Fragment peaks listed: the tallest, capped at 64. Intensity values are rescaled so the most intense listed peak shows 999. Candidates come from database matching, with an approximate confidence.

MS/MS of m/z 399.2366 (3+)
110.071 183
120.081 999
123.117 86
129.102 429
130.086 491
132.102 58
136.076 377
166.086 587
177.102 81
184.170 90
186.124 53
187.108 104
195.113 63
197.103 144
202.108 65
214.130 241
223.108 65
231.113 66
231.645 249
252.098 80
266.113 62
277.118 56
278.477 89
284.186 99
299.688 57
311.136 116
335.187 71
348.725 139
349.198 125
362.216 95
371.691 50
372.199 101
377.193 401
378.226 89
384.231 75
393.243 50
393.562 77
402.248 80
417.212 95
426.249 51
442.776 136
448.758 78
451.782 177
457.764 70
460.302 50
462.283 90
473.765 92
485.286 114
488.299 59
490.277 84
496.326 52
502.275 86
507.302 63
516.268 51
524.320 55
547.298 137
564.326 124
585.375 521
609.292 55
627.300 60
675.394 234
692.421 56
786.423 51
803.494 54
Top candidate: GRYLGKKVQF - 0.99
Elemental formula: C56H90N16O13
Calculated monoisotopic mass: 1194.6873 Da
Mass error: +0.5 ppm
Intensity explained: 46%
Bonds covered: 8 of 9
Protein match: RNA polymerase II elongation factor ELL (ELL, P55199)
Organism: Homo sapiens
Precursor neutral mass: 1194.688 Da
Order not fixed by the main ion series: G1-R2
Peak identities:
110.071 183 ?
120.081 999 imm(F)
123.117 86 ?
129.102 429 ?
130.086 491 ?
132.102 58 ?
136.076 377 imm(Y)
166.086 587 y1
177.102 81 ?
184.170 90 ?
186.124 53 int(GK)
187.108 104 ?
195.113 63 ?
197.103 144 b2-17
202.108 65 ?
214.130 241 b2
223.108 65 ?
231.113 66 ?
231.645 249 ?
252.098 80 ?
266.113 62 ?
277.118 56 y2-17
278.477 89 ?
284.186 99 ?
299.688 57 ?
311.136 116 ?
335.187 71 ?
348.725 139 ?
349.198 125 a3
362.216 95 ?
371.691 50 ?
372.199 101 ?
377.193 401 b3
378.226 89 ?
384.231 75 ?
393.243 50 b7-18^2
393.562 77 parent-17^3
402.248 80 b7^2
417.212 95 ?
426.249 51 ?
442.776 136 b8-18^2
448.758 78 ?
451.782 177 b8^2
457.764 70 ?
460.302 50 ?
462.283 90 a4
473.765 92 ?
485.286 114 ?
488.299 59 ?
490.277 84 b4
496.326 52 ?
502.275 86 ?
507.302 63 b9-17^2
516.268 51 ?
524.320 55 ?
547.298 137 b5
564.326 124 ?
585.375 521 ?
609.292 55 ?
627.300 60 ?
675.394 234 b6
692.421 56 ?
786.423 51 ?
803.494 54 b7

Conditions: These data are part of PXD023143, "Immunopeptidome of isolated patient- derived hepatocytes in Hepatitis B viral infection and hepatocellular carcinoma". Taxonomy: Homo sapiens. The peptides were analyzed without enzymatic digestion. Measured on Orbitrap Fusion Lumos (HCD).